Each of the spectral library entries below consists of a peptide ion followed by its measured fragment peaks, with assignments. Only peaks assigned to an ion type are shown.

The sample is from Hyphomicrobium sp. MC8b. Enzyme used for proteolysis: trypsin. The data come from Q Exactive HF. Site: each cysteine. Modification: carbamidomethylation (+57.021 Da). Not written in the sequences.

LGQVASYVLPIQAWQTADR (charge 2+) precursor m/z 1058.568
(171.113 46) = b2; (175.119 174) = y1
(183.149 89) = int LP-CO; (211.144 65) = int LP
(228.134 132) = int QV; (271.175 82) = a3
(285.155 36) = int GQV; (299.171 120) = b3
(339.203 55) = int PIQ; (370.247 43) = a4
(398.240 47) = b4; (410.240 38) = int PIQA
(421.209 35) = int VASY; (462.231 43) = y4
(701.360 55) = b7-H2O; (719.373 39) = b7
(776.366 49) = y6; (847.410 70) = y7
(975.465 54) = y8; (1168.579 45) = y10-NH3
(1185.600 1000) = y10; (1298.687 463) = y11
(1397.752 303) = y12; (1560.821 158) = y13
(1647.849 214) = y14; (1718.889 187) = y15
Conf.: 0.99

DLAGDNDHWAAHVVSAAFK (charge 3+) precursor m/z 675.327
(147.113 159) = y1; (159.092 60) = W immonium
(183.113 96) = y3++; (201.123 1000) = a2
(229.118 258) = b2; (294.182 145) = y2
(365.219 74) = y3; (523.287 97) = y5
(622.358 103) = y6; (721.422 56) = y7
(929.516 55) = y9; (1000.555 59) = y10
(1186.627 61) = y11
Conf.: 0.85

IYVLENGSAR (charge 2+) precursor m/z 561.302
(86.097 813) = L/I immonium; (112.087 20) = R-NH3 immonium
(136.076 887) = Y immonium; (158.092 67) = y1-NH3
(175.119 200) = y1; (185.164 113) = int VL-CO
(213.160 107) = int VL; (229.130 22) = y2-NH3
(235.144 143) = int YV-CO; (243.134 34) = int LE
(246.156 33) = y2; (249.159 1000) = a2
(263.139 22) = int YV; (277.154 620) = b2
(373.182 26) = y4-NH3; (376.222 66) = b3
(390.208 100) = y4; (487.227 34) = y5-NH3
(504.253 359) = y5; (615.283 35) = y6-H2O
(633.293 340) = y6; (729.348 23) = y7-NH3
(746.380 639) = y7; (845.447 662) = y8
(1008.511 143) = y9
Conf.: 0.99